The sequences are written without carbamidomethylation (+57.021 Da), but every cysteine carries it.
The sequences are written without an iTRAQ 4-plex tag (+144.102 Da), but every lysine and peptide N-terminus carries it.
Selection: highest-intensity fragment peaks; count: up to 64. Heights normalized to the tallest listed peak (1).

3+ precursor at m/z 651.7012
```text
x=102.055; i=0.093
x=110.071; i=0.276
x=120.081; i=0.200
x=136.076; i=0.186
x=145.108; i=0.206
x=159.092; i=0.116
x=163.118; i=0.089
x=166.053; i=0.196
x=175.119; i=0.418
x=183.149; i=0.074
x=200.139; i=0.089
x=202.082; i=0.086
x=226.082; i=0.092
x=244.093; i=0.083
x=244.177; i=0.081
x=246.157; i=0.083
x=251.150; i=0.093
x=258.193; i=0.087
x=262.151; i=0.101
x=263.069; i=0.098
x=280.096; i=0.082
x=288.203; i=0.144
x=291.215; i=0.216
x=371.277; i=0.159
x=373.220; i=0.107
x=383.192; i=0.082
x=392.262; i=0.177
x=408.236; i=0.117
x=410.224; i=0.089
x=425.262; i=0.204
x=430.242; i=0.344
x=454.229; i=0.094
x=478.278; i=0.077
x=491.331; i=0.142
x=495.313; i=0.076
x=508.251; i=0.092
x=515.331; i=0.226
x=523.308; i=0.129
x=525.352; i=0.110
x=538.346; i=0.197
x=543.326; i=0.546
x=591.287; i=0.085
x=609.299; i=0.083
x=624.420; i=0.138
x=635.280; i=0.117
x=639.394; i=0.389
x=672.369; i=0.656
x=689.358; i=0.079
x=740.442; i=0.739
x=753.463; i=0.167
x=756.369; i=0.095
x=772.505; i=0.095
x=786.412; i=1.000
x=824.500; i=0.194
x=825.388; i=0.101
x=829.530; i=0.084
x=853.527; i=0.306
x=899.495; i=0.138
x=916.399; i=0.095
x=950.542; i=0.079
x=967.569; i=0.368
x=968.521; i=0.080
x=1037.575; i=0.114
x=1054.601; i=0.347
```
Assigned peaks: immonium E (102.055); immonium H (110.071); cleaved tag (145.108); y1 (175.119); internal SN (202.082); internal EN-H2O (226.082); internal EN (244.093); b1 (244.177); internal LH (251.150); y2 (288.203); b2 (373.220); y3-NH3 (408.236); y3 (425.262); b3 (430.242); a4 (515.331); y4 (538.346); b4 (543.326); y5 (639.394); b5 (672.369); y6 (740.442); b6 (786.412); y7 (853.527); b7 (899.495); y8-NH3 (950.542); y8 (967.569); b8-H2O (968.521); y9-NH3 (1037.575); y9 (1054.601)
Call: VEGLENLSNLTTLHLR
Chance of being right: 0.99
Molecular formula: C82[13C]3H145N24[15N]O27
Share of listed intensity explained: 64%
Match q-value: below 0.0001
Source protein: Leucine-rich repeat-containing protein 23 (Lrrc23, O35125)
Protein's organism: Mus musculus
Measured neutral mass: 1952.082 Da
Residues the ladder does not order: none

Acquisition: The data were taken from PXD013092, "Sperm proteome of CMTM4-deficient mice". Origin (species): Mus musculus. The digestion used trypsin. The instrument was Q Exactive.